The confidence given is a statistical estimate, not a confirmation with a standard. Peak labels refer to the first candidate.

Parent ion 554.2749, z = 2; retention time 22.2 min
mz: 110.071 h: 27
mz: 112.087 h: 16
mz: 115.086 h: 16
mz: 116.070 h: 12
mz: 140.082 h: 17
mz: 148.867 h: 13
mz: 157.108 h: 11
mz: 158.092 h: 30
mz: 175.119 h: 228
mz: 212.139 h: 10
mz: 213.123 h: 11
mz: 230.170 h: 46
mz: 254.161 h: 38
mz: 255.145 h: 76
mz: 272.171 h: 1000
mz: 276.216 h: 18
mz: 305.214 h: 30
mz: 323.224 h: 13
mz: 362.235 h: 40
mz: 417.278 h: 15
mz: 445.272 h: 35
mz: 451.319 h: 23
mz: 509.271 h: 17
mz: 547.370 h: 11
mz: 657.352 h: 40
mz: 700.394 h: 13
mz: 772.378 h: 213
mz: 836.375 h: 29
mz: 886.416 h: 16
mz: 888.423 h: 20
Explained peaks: y1 at 175.119 | y2 at 272.171 | b1 at 362.235 | b2 at 509.271 | b5 at 836.375 | y1-H2O at 157.108 | y1-NH3 at 158.092 | y2-H2O at 254.161 | y2-NH3 at 255.145 | b2-CH4SO at 445.272 | b4-CH4SO at 657.352 | b5-CH4SO at 772.378 | immonium R-NH3 at 112.087 | tag ion at 305.214
Leading candidate: (+304.21)-GM(+15.99)PDDPR
Confidence in the match: 98%
Alternative assignments: n/a
Modifications: a TMTpro tag on the N-terminus and oxidation on M2 | Elemental formula: C39[13C]7H75N11[15N]2O16S | Precursor mass error: +0.1 ppm | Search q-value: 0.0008 | Taxon: Mus musculus | Neutral mass: 1106.535 Da | Order not fixed by the main ion series: P3-D5

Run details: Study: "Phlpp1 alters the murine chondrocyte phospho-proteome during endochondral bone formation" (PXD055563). The sample was obtained from Mus musculus. The sample: material: chondrocytes; extract: total protein (unenriched); fraction: 09. Digestion protease: trypsin. Instrument for these spectra: Orbitrap Fusion Lumos.